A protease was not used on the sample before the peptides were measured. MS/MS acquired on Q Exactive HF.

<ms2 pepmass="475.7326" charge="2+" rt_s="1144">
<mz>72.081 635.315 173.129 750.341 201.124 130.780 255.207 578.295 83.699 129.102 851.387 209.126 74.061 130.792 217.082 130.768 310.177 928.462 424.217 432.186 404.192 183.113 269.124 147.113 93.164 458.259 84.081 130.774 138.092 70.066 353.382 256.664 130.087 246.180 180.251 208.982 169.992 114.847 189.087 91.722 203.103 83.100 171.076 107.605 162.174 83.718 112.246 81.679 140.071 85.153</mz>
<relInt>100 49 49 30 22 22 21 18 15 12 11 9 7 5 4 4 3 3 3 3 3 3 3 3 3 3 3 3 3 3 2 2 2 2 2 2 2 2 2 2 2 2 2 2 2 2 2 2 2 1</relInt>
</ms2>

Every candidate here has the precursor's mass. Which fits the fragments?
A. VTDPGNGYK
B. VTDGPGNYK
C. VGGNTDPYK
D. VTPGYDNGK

Selected: B, VTDGPGNYK.

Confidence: 0.99
Peak assignments: imm(P) = 70.066 | imm(V) = 72.081 | imm(T) = 74.061 | imm(K-17) = 84.081 | y1-18 = 129.102 | y1-17 = 130.087 | y1 = 147.113 | a2 = 173.129 | b2-18 = 183.113 | int TD-28 = 189.087 | b2 = 201.124 | int TD = 217.082 | int PGN = 269.124 | y2 = 310.177 | y3 = 424.217 | int PGNY = 432.186 | y5 = 578.295 | y6 = 635.315 | y7 = 750.341 | y8 = 851.387